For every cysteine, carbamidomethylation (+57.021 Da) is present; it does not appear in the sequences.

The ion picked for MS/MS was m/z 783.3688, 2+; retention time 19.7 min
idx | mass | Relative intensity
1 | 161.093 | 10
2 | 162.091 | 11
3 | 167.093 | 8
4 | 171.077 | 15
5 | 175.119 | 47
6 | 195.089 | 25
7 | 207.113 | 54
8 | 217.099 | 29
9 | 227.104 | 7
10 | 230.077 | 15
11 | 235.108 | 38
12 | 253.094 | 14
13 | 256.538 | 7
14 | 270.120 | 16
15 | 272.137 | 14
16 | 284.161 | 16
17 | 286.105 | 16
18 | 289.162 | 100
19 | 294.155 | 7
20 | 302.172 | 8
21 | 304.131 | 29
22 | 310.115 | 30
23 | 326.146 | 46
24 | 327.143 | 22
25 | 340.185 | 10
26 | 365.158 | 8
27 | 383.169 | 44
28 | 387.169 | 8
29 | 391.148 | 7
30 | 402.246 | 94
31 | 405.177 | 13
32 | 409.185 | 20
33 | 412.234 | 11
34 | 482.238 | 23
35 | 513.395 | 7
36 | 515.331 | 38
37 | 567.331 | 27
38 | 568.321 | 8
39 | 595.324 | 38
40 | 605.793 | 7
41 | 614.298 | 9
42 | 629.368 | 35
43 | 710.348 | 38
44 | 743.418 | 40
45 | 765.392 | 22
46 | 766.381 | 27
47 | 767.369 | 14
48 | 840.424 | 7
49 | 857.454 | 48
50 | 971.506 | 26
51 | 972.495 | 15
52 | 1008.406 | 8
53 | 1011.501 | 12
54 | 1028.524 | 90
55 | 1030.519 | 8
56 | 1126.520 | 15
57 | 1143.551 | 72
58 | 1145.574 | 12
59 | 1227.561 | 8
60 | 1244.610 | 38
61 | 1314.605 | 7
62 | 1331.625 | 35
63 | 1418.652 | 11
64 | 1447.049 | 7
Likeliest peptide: FSSTDGNNNNIINR (0.99)
Modified residues: none
Precursor error: +0.0 ppm
Precursor neutral mass: 1564.723 Da
Residues the ladder does not order: none
Labelled peaks: 175.119 (y1), 289.162 (y2), 402.246 (y3), 515.331 (y4), 629.368 (y5), 743.418 (y6), 857.454 (y7), 971.506 (y8), 1028.524 (y9), 1143.551 (y10), 1244.610 (y11), 1331.625 (y12), 1418.652 (y13), 235.108 (b2), 272.137 (y2-NH3), 840.424 (y7-NH3), 1011.501 (y9-NH3), 1126.520 (y10-NH3), 1227.561 (y11-NH3), 1314.605 (y12-NH3), 217.099 (b2-H2O), 304.131 (b3-H2O), 405.177 (b4-H2O), 207.113 (a2), 391.148 (int(SSTD))

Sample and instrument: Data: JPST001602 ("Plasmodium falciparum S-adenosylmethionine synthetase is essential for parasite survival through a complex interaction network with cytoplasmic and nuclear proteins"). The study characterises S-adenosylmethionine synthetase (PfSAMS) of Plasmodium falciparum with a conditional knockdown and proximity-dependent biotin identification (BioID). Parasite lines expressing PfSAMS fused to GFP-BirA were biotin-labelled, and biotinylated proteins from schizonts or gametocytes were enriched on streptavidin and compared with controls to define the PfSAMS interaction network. Experimental condition: organism: Plasmodium falciparum; strain: NF54; extract: streptavidin pull-down of biotinylated proteins; method: nanoLC-MS/MS Orbitrap Exploris 480 DDA positive mode. Protein digestion was performed with trypsin. Frag. method: HCD.